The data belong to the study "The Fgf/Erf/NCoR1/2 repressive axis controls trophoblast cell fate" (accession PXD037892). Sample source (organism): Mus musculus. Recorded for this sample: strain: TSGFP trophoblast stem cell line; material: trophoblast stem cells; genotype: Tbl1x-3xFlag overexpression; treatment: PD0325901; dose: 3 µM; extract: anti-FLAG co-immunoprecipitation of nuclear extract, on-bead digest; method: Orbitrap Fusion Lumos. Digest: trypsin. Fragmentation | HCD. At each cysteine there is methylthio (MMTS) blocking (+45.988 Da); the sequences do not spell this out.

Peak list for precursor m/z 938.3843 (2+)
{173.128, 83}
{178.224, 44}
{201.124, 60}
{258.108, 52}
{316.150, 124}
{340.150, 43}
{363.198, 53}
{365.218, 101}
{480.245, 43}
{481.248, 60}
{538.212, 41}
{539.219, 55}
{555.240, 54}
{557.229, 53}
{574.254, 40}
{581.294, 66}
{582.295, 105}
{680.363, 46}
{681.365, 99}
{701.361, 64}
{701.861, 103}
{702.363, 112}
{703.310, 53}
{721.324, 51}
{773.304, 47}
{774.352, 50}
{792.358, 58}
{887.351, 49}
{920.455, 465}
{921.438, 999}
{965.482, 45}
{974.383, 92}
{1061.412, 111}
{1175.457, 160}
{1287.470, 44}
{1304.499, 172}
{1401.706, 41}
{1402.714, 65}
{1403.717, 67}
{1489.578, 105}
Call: SLDAGQENSSNCNFTSR
Confidence: very strong
Mods: only the fixed ones
Monoisotopic mass: 1874.7523 Da
Intensity explained: 28%
From protein: Zinc finger and BTB domain-containing protein 44 (Zbtb44, Q8R0A2)
Location: 140-156
Species: Mus musculus
Order not fixed by the main ion series: S1-L2, G5-Q6, C12-F14, T15-R17
Ions assigned:
- 363.198: y3+ +TSR
- 773.304: y6+ +CNF
- 887.351: y7+ +N
- 974.383: y8+ +S
- 1061.412: y9+ +S
- 1175.457: y10+ +N
- 1304.499: y11+ +E
- 1489.578: y13+ +GQ
- 201.124: b2+ +SL
- 316.150: b3+ +D
- 1287.470: y11-NH3+
- 555.240: b6-NH3+
- 173.128: a2+